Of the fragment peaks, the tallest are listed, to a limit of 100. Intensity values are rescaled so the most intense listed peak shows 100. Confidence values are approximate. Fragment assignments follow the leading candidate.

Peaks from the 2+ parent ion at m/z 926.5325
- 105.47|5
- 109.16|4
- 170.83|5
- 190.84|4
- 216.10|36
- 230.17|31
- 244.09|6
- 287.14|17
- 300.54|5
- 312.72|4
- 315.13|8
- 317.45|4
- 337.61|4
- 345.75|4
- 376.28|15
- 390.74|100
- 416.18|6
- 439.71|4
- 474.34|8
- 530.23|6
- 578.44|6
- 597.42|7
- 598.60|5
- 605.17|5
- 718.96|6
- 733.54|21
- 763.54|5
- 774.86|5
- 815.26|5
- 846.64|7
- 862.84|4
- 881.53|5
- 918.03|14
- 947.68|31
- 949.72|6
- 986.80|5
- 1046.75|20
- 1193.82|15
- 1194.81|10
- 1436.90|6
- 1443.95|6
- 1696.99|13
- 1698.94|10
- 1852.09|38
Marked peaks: b2 216.10 | tag ion 230.17 | b3 287.14 | int NAE 315.13 | y1 376.28 | b4 416.18 | b5 530.23 | y6++ 597.42 | y8++ 718.96 | y2 733.54 | y3 846.64 | parent-NH3++ 918.03 | y4 947.68 | y5 1046.75 | y6 1193.82 | y8 1436.90 | parent 1852.09
Hits:
- TNAENEFVTIK[+229.1629]K[+229.1629] (99%)
Molecular formula: C77[13C]8H140N18[15N]2O25
Calculated monoisotopic mass: 1851.0508 Da
Mass error: -0.2 ppm
Bond coverage: 10 of 11
Precursor neutral mass: 1851.050 Da
Residues the ladder does not order: T1-N2

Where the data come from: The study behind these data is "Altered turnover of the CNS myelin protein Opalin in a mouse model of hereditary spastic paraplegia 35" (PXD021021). The analysed material came from Mus musculus. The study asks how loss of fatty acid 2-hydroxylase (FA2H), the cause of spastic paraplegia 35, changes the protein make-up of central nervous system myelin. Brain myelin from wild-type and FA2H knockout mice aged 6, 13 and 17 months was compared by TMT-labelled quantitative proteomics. Sample details: material: brain myelin; mixed conditions: wild type and FA2H knockout at 6, 13 and 17 months. Digest: trypsin. MS instrument: LTQ Orbitrap Velos. Where isotope peaks gave a fragment's charge, it was converted to its singly charged m/z.